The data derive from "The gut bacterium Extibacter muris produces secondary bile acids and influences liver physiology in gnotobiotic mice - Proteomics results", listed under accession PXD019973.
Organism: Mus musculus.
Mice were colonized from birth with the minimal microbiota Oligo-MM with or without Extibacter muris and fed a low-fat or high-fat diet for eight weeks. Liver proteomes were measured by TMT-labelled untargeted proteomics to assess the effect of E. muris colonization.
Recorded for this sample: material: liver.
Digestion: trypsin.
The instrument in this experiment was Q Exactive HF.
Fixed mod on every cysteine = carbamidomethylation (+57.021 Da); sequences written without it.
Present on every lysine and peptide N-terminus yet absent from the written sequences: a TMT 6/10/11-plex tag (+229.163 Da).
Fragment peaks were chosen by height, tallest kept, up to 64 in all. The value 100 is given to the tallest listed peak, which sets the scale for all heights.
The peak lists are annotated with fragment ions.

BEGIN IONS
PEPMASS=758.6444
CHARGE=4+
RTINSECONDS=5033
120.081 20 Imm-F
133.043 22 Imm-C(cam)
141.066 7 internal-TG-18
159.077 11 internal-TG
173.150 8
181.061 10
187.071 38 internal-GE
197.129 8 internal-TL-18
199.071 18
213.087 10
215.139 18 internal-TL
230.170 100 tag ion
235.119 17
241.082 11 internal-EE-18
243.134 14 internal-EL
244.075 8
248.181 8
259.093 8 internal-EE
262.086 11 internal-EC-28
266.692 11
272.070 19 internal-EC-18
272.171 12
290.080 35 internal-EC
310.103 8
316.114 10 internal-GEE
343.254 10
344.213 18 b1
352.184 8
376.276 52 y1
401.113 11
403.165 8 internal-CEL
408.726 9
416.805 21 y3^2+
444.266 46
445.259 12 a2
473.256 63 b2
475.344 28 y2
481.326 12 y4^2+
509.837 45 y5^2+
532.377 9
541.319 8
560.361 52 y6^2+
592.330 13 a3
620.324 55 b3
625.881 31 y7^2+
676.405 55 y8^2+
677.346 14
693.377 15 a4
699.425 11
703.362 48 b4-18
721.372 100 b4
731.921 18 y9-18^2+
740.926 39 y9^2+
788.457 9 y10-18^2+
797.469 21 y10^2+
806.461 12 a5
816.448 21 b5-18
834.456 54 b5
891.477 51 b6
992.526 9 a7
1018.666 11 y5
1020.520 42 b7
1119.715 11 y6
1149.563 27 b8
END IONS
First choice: NEFTLGEECELETMTGEKVK (prob. 0.99)
Chemical formula: C122[13C]12H218N27[15N]3O44S2
Calculated monoisotopic mass: 3030.5498 Da
Mass error: -0.4 ppm
Backbone bonds with an ion: 18 of 19
Protein: Fatty acid-binding protein, liver (Fabp1, P12710)
Position in protein: 61-80
Organism: Mus musculus
Order taken from the database: C9-E10